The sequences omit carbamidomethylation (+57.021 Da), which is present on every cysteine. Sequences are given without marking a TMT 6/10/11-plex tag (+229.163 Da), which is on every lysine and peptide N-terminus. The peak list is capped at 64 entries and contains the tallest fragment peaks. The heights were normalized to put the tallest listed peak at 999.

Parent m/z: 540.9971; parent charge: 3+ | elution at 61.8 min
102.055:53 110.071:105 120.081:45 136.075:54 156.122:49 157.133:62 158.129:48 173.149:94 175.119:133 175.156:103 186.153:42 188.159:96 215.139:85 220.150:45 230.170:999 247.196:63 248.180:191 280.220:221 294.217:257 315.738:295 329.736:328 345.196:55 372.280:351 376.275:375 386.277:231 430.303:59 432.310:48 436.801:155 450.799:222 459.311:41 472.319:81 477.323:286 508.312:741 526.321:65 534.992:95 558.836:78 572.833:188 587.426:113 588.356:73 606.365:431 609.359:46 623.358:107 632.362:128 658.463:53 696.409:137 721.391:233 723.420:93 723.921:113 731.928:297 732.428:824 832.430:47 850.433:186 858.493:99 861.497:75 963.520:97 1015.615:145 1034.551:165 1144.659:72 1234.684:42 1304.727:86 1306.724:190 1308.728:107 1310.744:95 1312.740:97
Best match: KALEDETK, 99%
Monoisotopic mass: 1619.9703 Da; Mass error: -0.5 ppm; Intensity explained: 52%; Bond coverage: 7 of 7; From protein: Myosin-10 (Myh10, Q61879); Position in protein: 1181-1188; Protein's organism: Mus musculus; Order taken from the database: none
Ion assignments: imm. E 102.055, cleaved tag 230.170, b1++ 294.217, b2++ 329.736, y1 376.275, b3++ 386.277, b4++ 450.799, y2-H2O 459.311, y2 477.323, b5++ 508.312, precursor-H2O+++ 534.992, b6++ 572.833, b1 587.426, y3-H2O 588.356, y3 606.365, b7++ 623.358, b2 658.463, y4 721.391, y5-H2O 832.430, y5 850.433, y6 963.520, b5 1015.615, y7 1034.551, b6 1144.659

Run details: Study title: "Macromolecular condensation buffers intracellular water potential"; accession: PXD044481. Sample origin: Mus musculus. Experimental condition: material: primary lung fibroblasts; tmt channels: control, hypoosmotic, hyperosmotic, low temperature, high temperature (duplicates) mixed in one run. Enzymatic digestion was performed using trypsin. MS2 spectra: HCD, acquired on Q Exactive.